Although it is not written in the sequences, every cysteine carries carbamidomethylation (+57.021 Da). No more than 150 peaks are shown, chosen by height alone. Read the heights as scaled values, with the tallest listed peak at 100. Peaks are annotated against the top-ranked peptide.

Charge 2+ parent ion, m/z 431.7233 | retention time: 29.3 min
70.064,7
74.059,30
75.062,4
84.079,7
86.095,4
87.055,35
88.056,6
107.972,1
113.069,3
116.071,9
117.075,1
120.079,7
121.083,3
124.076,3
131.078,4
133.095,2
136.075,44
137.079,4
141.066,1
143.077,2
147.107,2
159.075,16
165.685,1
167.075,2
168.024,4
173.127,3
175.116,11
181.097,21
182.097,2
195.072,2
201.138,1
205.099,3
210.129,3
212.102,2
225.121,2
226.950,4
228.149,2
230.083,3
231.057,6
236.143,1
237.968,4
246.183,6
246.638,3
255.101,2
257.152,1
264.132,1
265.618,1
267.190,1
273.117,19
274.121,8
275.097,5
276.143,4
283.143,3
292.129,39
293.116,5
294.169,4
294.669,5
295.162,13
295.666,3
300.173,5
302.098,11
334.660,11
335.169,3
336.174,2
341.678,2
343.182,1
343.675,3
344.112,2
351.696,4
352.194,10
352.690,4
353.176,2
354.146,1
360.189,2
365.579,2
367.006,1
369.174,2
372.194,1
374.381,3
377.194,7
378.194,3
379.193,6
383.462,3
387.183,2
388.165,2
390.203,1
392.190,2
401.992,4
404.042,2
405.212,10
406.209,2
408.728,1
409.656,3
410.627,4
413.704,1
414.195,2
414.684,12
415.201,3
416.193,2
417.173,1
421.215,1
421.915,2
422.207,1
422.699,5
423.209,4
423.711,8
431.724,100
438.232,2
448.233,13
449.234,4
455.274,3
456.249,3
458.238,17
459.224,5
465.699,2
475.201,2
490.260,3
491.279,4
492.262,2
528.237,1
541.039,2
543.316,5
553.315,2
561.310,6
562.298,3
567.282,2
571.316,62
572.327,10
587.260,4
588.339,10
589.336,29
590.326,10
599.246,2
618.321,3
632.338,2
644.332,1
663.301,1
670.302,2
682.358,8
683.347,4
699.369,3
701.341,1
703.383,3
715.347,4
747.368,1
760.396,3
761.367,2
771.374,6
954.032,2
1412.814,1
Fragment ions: 116.071 y1, 458.238 y4, 571.316 y5, 699.369 y6, 292.129 b2, 405.212 b3, 747.368 b6, 553.315 y5-H2O, 682.358 y6-NH3, 341.678 y6-NH3 2+, 275.097 b2-NH3, 264.132 a2, 423.209 p-NH3 2+, 431.724 p 2+, 455.274 int QLGR, 70.064 P immonium, 86.095 L/I immonium, 136.075 Y immonium, 117.075 y1 13C, 137.079 Y immonium 13C
Possible peptides:
#1 YQLGREP, probability 80%
Neutral mass: 861.432 Da

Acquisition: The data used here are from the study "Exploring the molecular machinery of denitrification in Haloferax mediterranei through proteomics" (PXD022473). Species of origin: Haloferax mediterranei ATCC 33500. The sample: strain: R-4 (ATCC 33500); material: membrane fraction (detergent micelles); genotype: wild type; treatment: anaerobic with 50 mM nitrate (denitrifying); time: 6 days anaerobic incubation; medium: 20% salt water with 0.5% yeast extract; extract: Triton X-100 solubilised membrane proteins; method: reversed-phase peptide LC, positive ESI QTOF, Auto MS/MS. Protein cleavage by trypsin. Acquired with CID fragmentation.